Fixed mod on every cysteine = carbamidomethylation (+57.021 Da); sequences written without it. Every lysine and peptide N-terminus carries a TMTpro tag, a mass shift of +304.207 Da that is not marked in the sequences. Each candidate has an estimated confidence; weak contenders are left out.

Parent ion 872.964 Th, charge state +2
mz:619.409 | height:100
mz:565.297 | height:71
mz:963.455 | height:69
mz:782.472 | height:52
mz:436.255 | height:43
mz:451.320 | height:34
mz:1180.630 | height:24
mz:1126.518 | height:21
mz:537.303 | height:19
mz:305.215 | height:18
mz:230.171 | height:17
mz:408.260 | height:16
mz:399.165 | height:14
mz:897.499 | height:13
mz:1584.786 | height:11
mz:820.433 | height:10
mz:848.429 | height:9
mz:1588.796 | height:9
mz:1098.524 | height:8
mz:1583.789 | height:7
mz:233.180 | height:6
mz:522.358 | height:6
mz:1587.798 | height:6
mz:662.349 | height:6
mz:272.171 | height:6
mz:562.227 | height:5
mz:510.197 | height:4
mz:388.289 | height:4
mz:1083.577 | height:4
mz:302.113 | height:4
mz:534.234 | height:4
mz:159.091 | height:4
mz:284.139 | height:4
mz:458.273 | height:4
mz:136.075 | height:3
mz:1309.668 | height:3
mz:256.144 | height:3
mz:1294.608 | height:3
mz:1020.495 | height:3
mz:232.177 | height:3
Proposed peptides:
1) MEPWDYPAK | 99%
Share of listed intensity explained: 87%
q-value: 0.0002
Protein match: Small ribosomal subunit protein mS34 (MRPS34, P82930)
Protein positions: 198-206
Species: Homo sapiens
Order not fixed by the main ion series: none
Labelled peaks:
mz:619.409 | height:100 | annotation:y3
mz:565.297 | height:71 | annotation:b2
mz:963.455 | height:69 | annotation:b5
mz:782.472 | height:52 | annotation:y4
mz:436.255 | height:43 | annotation:b1
mz:451.320 | height:34 | annotation:y1
mz:1180.630 | height:24 | annotation:y7
mz:1126.518 | height:21 | annotation:b6
mz:537.303 | height:19 | annotation:a2
mz:305.215 | height:18 | annotation:tag ion
mz:230.171 | height:17 | annotation:?
mz:408.260 | height:16 | annotation:a1
mz:399.165 | height:14 | annotation:int(PWD)
mz:897.499 | height:13 | annotation:y5
mz:1584.786 | height:11 | annotation:?
mz:820.433 | height:10 | annotation:a4
mz:848.429 | height:9 | annotation:b4
mz:1588.796 | height:9 | annotation:?
mz:1098.524 | height:8 | annotation:a6
mz:1583.789 | height:7 | annotation:?
mz:233.180 | height:6 | annotation:?
mz:522.358 | height:6 | annotation:y2
mz:1587.798 | height:6 | annotation:?
mz:662.349 | height:6 | annotation:b3
mz:272.171 | height:6 | annotation:?
mz:562.227 | height:5 | annotation:int(PWDY)
mz:510.197 | height:4 | annotation:?
mz:388.289 | height:4 | annotation:?
mz:1083.577 | height:4 | annotation:y6
mz:302.113 | height:4 | annotation:int(WD)
mz:534.234 | height:4 | annotation:?
mz:159.091 | height:4 | annotation:immonium W
mz:284.139 | height:4 | annotation:int(PW)
mz:458.273 | height:4 | annotation:?
mz:136.075 | height:3 | annotation:immonium Y
mz:1309.668 | height:3 | annotation:y8
mz:256.144 | height:3 | annotation:int(PW-CO)
mz:1294.608 | height:3 | annotation:b8
mz:1020.495 | height:3 | annotation:?
mz:232.177 | height:3 | annotation:?

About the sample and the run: The sample under study is from Homo sapiens. Proteins were proteolysed with trypsin. Tandem mass spectra were obtained by HCD.